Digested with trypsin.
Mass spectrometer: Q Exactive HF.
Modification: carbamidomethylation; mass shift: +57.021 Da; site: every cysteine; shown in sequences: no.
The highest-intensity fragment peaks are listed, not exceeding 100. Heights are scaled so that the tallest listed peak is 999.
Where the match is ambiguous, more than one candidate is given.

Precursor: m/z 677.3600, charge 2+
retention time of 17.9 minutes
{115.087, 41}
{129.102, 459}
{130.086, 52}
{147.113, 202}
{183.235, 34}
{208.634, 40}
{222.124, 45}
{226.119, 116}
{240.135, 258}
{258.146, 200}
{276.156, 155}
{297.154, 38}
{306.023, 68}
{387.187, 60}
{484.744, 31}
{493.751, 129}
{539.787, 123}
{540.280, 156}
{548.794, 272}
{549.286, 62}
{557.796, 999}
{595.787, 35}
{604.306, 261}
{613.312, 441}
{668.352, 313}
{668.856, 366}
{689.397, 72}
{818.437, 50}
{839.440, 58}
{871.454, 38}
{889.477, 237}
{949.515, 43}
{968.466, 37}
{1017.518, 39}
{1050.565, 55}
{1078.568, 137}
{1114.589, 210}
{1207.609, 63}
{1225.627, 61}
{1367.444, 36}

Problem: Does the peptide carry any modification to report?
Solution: Yes: cyclisation to pyroglutamate on the N-terminus.

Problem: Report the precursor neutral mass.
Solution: 1352.705 Da, found by subtracting 1.00728 from the m/z and multiplying the difference by 2.

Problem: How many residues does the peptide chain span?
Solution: 11 residues long.

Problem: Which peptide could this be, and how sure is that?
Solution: {"[-17.0265]-QKPQAERKEEK": "99%"}

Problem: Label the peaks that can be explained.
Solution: y9++ = 557.80, y1-H2O+ = 129.10, parent-H2O++ isotope = 668.86, parent-H2O++ = 668.35, y9-H2O++ = 548.79, b10++ = 604.31, b2+ = 240.14, y7+ = 889.48, y9+ = 1114.59, y1+ = 147.11, y2-H2O+ = 258.15, y2+ = 276.16, b9+ = 1078.57, b9++ = 539.79, int PQ = 226.12, y5+ = 689.40, b10+ = 1207.61, y9-NH3++ = 549.29, y3-H2O+ = 387.19, a9+ = 1050.57, y1-NH3+ = 130.09, y6+ = 818.44, b2-H2O+ = 222.12, b8+ = 949.52, int PQA = 297.15

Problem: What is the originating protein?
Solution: Elongation factor 1-gamma (EEF1G, P26641), residues 242 to 252.